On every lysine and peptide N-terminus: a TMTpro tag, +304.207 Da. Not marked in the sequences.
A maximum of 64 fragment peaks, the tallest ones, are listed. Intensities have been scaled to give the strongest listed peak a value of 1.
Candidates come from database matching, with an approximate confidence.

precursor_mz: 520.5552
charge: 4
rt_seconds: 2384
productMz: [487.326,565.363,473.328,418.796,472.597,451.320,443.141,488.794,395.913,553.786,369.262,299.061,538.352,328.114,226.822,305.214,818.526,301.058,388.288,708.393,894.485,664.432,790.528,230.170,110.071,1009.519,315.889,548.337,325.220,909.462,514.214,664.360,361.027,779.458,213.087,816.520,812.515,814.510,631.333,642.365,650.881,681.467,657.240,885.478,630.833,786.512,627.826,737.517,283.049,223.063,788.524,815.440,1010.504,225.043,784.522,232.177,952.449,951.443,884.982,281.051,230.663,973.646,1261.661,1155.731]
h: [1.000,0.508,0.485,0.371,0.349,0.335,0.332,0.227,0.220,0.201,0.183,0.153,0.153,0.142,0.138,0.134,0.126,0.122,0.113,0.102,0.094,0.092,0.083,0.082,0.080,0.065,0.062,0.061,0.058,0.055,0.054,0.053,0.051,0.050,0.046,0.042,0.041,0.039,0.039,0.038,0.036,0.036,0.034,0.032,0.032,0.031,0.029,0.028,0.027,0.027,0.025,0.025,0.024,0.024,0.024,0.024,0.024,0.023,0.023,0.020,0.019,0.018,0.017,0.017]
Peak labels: 110.071 immonium H, 213.087 internal PN(+0.98), 305.214 whole tag, 325.220 b3^3, 328.114 internal PN(+0.98)D, 369.262 b1^2, 395.913 b5^3, 418.796 b2^2, 443.141 internal PN(+0.98)DD, 451.320 y1, 472.597 b7^3, 487.326 b3^2, 548.337 y2-NH3, 553.786 y7^2, 565.363 y2, 642.365 b6-NH3^2, 650.881 b6^2, 664.432 y3, 708.393 b7^2, 737.517 b1, 779.458 y4, 894.485 y5, 973.646 b3, 1009.519 y6
Shortlist: {"KVHPN(+0.98)DDVNK": "confident"}
PTMs: deamidation on N5
Theoretical neutral mass: 2078.1942 Da
Precursor error: -1.2 ppm
Intensity explained: 63%
Bond coverage: 9 of 9

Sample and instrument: Proteolytic enzyme: trypsin. Source instrument: Orbitrap Fusion Lumos.